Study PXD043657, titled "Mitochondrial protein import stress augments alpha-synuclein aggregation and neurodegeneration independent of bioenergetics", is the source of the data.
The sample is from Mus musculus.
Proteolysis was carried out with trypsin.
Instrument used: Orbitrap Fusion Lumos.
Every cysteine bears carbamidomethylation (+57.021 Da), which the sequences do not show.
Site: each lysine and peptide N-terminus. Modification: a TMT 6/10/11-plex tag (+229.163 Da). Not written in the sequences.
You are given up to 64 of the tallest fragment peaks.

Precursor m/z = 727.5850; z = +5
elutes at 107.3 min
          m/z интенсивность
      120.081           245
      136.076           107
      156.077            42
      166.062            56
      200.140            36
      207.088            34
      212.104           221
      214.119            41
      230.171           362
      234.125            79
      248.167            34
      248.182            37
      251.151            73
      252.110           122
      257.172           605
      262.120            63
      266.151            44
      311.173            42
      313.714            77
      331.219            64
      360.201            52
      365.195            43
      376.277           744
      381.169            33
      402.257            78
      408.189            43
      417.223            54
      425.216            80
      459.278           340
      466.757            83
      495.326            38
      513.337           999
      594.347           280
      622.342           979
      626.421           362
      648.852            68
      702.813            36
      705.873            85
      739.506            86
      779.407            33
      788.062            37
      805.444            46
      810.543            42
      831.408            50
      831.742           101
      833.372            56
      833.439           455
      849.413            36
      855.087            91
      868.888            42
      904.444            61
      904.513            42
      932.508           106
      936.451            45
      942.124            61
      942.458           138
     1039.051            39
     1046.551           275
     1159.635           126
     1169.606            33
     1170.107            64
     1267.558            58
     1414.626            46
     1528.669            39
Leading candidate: TAGYPNVNIHNFTTSWRDGMAFNALIHK - 99%
Mods: only the fixed ones; Calculated monoisotopic mass: 3632.8716 Da; Share of listed intensity explained: 89%; Bonds covered: 18 of 27; Source protein: Spectrin beta chain, non-erythrocytic 1 (Sptbn1, Q62261); Residues: 187-214; Protein's organism: Mus musculus; Order taken from the database: P5-N6, T13-M20, F22-N23
What each peak is:
  376.277 y1
  513.337 y2
  257.172 y2^2+
  626.421 y3
  313.714 y3^2+
  739.506 y4
  810.543 y5
  1039.051 y16^2+
  1169.606 y18^2+
  331.219 b1
  402.257 b2
  459.278 b3
  622.342 b4
  833.439 b6
  932.508 b7
  1046.551 b8
  1159.635 b9
  648.852 b10^2+
  705.873 b11^2+
  779.407 b12^2+
  831.408 b20^3+
  855.087 b21^3+
  942.124 b23^3+
  495.326 y2-H2O
  594.347 a4
  805.444 a6
  904.513 a7
  212.104 int PN
  214.119 int NV
  234.125 int NF-CO
  251.151 int IH
  252.110 int HN
  262.120 int NF
  311.173 int PNV
  365.195 int NIH
  425.216 int PNVN
  120.081 immonium F
  136.076 immonium Y
  230.171 whole tag
  831.742 b20^3+ isotope
  942.458 b23^3+ isotope
  1170.107 y18^2+ isotope